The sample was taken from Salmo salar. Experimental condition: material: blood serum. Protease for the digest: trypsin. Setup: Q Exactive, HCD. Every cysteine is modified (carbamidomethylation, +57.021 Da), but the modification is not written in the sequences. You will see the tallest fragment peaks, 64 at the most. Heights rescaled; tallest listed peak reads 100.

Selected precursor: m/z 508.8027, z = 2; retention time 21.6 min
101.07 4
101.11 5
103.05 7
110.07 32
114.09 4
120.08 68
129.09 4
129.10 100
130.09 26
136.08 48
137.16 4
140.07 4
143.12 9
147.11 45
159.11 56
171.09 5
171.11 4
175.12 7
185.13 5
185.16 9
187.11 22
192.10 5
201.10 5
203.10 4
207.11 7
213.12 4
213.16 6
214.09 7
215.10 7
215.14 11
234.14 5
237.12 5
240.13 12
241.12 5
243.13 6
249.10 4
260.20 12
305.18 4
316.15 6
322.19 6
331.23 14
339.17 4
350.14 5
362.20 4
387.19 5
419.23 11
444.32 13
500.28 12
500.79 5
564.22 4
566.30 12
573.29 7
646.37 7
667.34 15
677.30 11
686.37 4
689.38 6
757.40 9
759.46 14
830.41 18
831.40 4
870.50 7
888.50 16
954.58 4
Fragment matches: 147.11: y1 | 260.20: y2 | 331.23: y3 | 444.32: y4 | 646.37: y6 | 759.46: y7 | 888.50: y8 | 573.29: b5 | 686.37: b6 | 757.40: b7 | 870.50: b8 | 129.10: y1-H2O | 130.09: y1-NH3 | 240.13: b2-H2O | 241.12: b2-NH3 | 101.11: a1 | 316.15: internal LSD | 387.19: internal SDIA
First choice: KELSDIALK
Posterior probability: 99%
Monoisotopic mass: 1015.5914 Da | Explained intensity: 38% | Bonds covered: 7 of 8 | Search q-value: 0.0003 | Species: Salmo salar | Neutral mass: 1015.591 Da